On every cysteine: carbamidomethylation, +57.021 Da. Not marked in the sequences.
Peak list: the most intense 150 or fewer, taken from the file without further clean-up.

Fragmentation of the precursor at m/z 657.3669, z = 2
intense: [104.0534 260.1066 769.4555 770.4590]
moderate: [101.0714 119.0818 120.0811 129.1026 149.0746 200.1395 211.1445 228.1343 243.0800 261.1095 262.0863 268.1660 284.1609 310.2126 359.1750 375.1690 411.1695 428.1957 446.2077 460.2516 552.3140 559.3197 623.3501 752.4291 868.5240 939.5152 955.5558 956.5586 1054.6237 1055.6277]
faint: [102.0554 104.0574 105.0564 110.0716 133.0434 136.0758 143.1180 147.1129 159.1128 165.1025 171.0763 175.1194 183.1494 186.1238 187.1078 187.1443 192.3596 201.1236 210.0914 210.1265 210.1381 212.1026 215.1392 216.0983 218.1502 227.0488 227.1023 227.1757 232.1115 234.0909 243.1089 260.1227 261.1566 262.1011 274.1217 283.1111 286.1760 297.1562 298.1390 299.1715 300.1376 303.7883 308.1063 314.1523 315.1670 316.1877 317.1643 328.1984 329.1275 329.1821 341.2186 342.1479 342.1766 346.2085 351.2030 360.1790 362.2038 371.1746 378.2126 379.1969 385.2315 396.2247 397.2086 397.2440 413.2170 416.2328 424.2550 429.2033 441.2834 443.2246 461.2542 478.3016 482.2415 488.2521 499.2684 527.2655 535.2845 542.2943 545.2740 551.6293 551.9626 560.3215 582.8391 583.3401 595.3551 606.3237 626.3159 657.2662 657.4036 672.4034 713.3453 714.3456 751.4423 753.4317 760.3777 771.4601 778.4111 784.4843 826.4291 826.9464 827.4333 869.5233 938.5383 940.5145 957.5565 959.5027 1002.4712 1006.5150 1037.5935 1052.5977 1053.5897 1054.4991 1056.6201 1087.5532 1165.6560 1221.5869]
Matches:
1. MQVSVPIVNQAK, 0.99
Molecular formula: C57H100N16O17S | Monoisotopic mass: 1312.7173 Da | Explained intensity: 73% | Cleavages seen: 10 of 11 | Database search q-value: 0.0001 | From protein: Uncharacterized protein LOC116301615 (LOC116301615, A0A6P8IID2) | Observed mass: 1312.719 Da | Peptide ends: one end was not made by the enzyme
What each peak is: 769.4555 y7, 260.1066 b2, 104.0534 Imm-M, 770.4590 y7 isotope, 955.5558 y9, 1054.6237 y10, 428.1957 b4-H2O, 460.2516 y4, 359.1750 b3, 559.3197 y5, 243.0800 b2-NH3, 1055.6277 y10 isotope, 956.5586 y9 isotope, 129.1026 y1-H2O, 200.1395 y2-H2O, 868.5240 y8, 552.3140 int PIVNQ, 752.4291 y7-NH3, 623.3501 int PIVNQA, 101.0714 Imm-Q, 446.2077 b4, 261.1095 b2 isotope, 211.1445 int PI, 310.2126 int VPI, 228.1343 int QV, 268.1660 int VSV-H2O, 284.1609 int SVP, 346.2085 y3, 527.2655 b5-H2O, 443.2246 y4-NH3, 424.2550 int PIVN, 297.1562 int QVS-H2O, 232.1115 a2, 243.1089 int NQ, 385.2315 y7++, 183.1494 int PI-CO, 147.1129 y1, 672.4034 y6, 413.2170 int VNQA, 869.5233 y8 isotope, 560.3215 y5 isotope, 218.1502 y2, 1165.6560 y11-NH3, 187.1078 int VS, 329.1821 y3-NH3, 461.2542 y4 isotope, 342.1766 int VNQ, 582.8391 y11-H2O++, 1037.5935 y10-NH3, 342.1479 b3-NH3, 771.4601 y7 2nd isotope, 542.2943 y5-NH3, 429.2033 b4-H2O isotope, 753.4317 y7-NH3 isotope, 201.1236 y2-NH3, 328.1984 y3-H2O, 286.1760 int VSV, 938.5383 y9-NH3, 397.2440 int SVPI, 545.2740 b5, 360.1790 b3 isotope, 583.3401 y11-H2O++ isotope, 159.1128 int VS-CO, 957.5565 y9 2nd isotope, 105.0564 Imm-M isotope, 315.1670 int QVS

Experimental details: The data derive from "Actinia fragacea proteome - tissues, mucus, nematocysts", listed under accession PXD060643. Organism(s): Actinia fragacea. The peptides result from digestion with trypsin. The instrument was Q Exactive HF, and the fragmentation method was HCD.